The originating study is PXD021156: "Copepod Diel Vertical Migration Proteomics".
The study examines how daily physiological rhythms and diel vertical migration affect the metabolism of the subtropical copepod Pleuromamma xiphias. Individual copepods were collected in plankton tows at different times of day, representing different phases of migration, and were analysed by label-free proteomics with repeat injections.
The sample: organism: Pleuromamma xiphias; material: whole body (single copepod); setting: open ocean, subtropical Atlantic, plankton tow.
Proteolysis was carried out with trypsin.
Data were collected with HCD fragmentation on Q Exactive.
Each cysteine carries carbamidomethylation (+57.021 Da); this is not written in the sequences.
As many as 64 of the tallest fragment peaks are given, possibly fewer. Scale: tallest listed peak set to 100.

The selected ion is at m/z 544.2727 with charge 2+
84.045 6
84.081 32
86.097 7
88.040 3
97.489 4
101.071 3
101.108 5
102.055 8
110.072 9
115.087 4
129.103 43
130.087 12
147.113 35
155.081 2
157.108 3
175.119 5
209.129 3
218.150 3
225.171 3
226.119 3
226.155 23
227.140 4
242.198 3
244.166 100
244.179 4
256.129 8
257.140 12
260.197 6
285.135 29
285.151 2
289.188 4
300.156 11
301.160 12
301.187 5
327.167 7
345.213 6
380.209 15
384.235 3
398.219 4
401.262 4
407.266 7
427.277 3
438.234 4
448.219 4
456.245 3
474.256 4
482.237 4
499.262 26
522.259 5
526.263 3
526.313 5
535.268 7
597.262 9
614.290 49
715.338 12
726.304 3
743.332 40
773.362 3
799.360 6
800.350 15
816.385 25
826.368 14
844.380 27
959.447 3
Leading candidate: RINDDETPK (prob. 99%)
Mods: none | Precursor error: +0.3 ppm | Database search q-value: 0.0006 | Neutral mass: 1086.531 Da | Residues whose order the peaks leave open: R1-N3
Annotation: 84.045 -> imm. E-H2O, 84.081 -> imm. K-NH3, 86.097 -> imm. L/I, 88.040 -> imm. D, 101.108 -> imm. K, 102.055 -> imm. E, 129.103 -> y1-H2O, 130.087 -> y1-NH3, 147.113 -> y1, 226.155 -> y2-H2O, 227.140 -> y2-NH3, 242.198 -> a2, 244.166 -> y2, 345.213 -> y3, 384.235 -> b3, 456.245 -> y4-H2O, 474.256 -> y4, 482.237 -> b4-NH3, 499.262 -> b4, 535.268 -> precursor-H2O++, 597.262 -> b5-NH3, 614.290 -> b5, 715.338 -> a6, 726.304 -> b6-NH3, 743.332 -> b6, 800.350 -> y7-H2O, 816.385 -> a7, 826.368 -> b7-H2O, 844.380 -> b7